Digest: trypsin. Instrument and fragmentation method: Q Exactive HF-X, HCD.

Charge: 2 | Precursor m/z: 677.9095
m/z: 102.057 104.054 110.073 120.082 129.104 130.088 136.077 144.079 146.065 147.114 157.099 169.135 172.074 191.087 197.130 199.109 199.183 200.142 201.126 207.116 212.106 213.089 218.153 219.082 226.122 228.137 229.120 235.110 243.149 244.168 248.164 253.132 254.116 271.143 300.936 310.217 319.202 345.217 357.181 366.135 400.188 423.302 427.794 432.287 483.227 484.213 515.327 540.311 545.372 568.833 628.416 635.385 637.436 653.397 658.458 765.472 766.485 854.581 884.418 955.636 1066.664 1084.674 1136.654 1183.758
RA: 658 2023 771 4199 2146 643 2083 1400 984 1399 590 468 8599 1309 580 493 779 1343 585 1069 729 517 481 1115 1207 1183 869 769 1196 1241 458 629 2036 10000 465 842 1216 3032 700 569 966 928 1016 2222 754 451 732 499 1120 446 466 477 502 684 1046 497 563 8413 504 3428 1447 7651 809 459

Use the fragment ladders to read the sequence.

Converting the precursor at m/z 677.9095 (2+) to neutral mass gives 1353.804 Da.

Take water plus a proton (19.018) as the start and read the y series from the C-terminus:
y1 147.114: +128.096 = K
y2 218.153: +71.039 = A
y3 319.202: +101.049 = T
y4 432.287: +113.085 = L/I
y5 545.372: +113.085 = L/I
y6 658.458: +113.086 = L/I
y8 854.581: +196.123 = perhaps P + V (order unknown)
y9 955.636: +101.055 = T
y10 1084.674: +129.038 = E
Gap between the last y ion and the whole peptide (MH+): 270.14 = perhaps N + R (order unknown)

The b series is read from the N-terminus and starts from a proton (1.007):
b2 172.074: +171.067 = perhaps G + N (order unknown)
b3 271.143: +99.069 = V
b4 400.188: +129.045 = E

These steps get as far as (171.067 Da)VET(196.123 Da)LLLTAK, leaving the gaps open. L = Leu or Ile.

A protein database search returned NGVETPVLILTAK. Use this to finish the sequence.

171.067 = NG (calculated 171.064)
196.123 = PV (calculated 196.121)
Calculated mass 1353.787 Da; observed 1353.804 Da.

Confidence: firm
Peak annotations: 102.057 is immonium E; 129.104 is y1-H2O; 130.088 is y1-NH3; 144.079 is a2; 147.114 is y1; 157.099 is GV internal; 169.135 is PV-CO internal; 172.074 is b2; 197.130 is PV internal; 199.109 is TP internal; 200.142 is y2-H2O; 201.126 is y2-NH3; 218.153 is y2; 229.120 is VE internal; 243.149 is a3; 253.132 is b3-H2O; 254.116 is b3-NH3; 271.143 is b3; 310.217 is PVL internal; 319.202 is y3; 400.188 is b4; 423.302 is PVLI internal; 427.794 is y8++; 432.287 is y4; 483.227 is b5-H2O; 484.213 is b5-NH3; 545.372 is y5; 637.436 is PVLILT internal; 658.458 is y6; 854.581 is y8; 955.636 is y9; 1066.664 is y10-H2O; 1084.674 is y10